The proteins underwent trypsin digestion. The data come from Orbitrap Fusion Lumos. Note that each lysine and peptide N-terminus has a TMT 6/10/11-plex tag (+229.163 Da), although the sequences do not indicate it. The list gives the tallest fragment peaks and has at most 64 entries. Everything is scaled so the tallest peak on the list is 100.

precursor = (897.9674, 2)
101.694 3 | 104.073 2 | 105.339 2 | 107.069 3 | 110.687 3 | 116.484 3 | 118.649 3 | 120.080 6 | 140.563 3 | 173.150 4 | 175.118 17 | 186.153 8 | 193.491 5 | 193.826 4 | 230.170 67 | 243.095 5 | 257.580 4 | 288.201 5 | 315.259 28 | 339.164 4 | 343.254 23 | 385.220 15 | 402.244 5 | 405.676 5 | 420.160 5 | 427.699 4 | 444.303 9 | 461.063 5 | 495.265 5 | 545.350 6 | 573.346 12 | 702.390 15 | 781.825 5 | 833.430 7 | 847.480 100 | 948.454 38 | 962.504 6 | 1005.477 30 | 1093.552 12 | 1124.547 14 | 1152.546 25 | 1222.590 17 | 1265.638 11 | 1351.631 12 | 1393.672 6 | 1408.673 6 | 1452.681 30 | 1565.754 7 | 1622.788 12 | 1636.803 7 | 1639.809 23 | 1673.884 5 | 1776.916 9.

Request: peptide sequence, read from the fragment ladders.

The precursor m/z of 897.9674 at charge 2+ translates to a neutral mass of 1793.920 Da.

Reading the y ions from the C-terminus, with water plus a proton (19.018) as the start:
y1 175.118: +156.100 = R
y2 288.201: +113.083 = L/I
y3 402.244: +114.043 = N
y ion 847.480: +445.236 = a gap of unknown composition
y ion 962.504: +115.024 = D
y ion 1093.552: +131.048 = M
y ion 1222.590: +129.038 = E
y ion 1351.631: +129.041 = E
y ion 1452.681: +101.050 = T
Step from the final y ion to the whole peptide (MH+): 342.25 = L/I with the terminal +229.16

b series, N-terminal residue first, counted from a proton (1.007):
b1 343.254: +342.247 = L/I with the terminal +229.16
b2 444.303: +101.049 = T
b3 573.346: +129.043 = E
b4 702.390: +129.044 = E
b5 833.430: +131.040 = M
b6 948.454: +115.024 = D
b7 1005.477: +57.023 = G
b8 1152.546: +147.069 = F
b9 1265.638: +113.092 = L/I

Across the two ladders, b 1265.638 to the complement of y 402.244: 128.05 = Q

The matching sequence is ITEEMDGFLQNLR, which has a calculated mass of 1793.918 Da. The masses do not tell L from I, so that choice is not read from the ladders.

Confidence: confident
Assignments: 120.080 (F immonium), 175.118 (y1), 230.170 (cleaved tag), 288.201 (y2), 315.259 (a1), 343.254 (b1), 385.220 (y3-NH3), 402.244 (y3), 444.303 (b2), 545.350 (a3), 573.346 (b3), 702.390 (b4), 833.430 (b5), 847.480 (y7), 948.454 (b6), 962.504 (y8), 1005.477 (b7), 1093.552 (y9), 1124.547 (a8), 1152.546 (b8), 1222.590 (y10), 1265.638 (b9), 1351.631 (y11), 1393.672 (b10), 1452.681 (y12)